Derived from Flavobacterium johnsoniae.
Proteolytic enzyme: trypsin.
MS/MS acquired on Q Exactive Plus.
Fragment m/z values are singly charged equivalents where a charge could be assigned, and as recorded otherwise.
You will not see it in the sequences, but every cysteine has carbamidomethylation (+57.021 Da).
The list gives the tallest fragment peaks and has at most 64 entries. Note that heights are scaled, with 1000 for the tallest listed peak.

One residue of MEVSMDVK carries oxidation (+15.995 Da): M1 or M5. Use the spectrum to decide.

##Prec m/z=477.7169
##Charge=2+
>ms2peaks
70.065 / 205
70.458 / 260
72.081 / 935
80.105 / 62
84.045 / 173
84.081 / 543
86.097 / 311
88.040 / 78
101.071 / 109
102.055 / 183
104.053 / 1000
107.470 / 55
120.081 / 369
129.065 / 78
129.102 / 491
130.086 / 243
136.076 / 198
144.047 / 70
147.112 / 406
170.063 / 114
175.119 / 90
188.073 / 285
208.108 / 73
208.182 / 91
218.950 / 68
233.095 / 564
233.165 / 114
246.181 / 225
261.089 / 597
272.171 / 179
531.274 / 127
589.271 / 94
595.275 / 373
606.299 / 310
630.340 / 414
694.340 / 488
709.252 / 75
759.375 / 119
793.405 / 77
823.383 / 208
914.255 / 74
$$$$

What is seen for b2 at 261.089, y5 at 595.275 and y6 at 694.340 fits M5 and does not fit M1. Modification site M5, peptide MEVSM(ox)DVK.

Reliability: 99%
Fragment ions:
72.081 immonium V
84.045 immonium E-H2O
84.081 immonium K-NH3
88.040 immonium D
102.055 immonium E
104.053 immonium M
129.102 y1-H2O
130.086 y1-NH3
147.112 y1
233.095 a2
246.181 y2
261.089 b2
531.274 y5-CH4SO
595.275 y5
630.340 y6-CH4SO
694.340 y6
709.252 b6
823.383 y7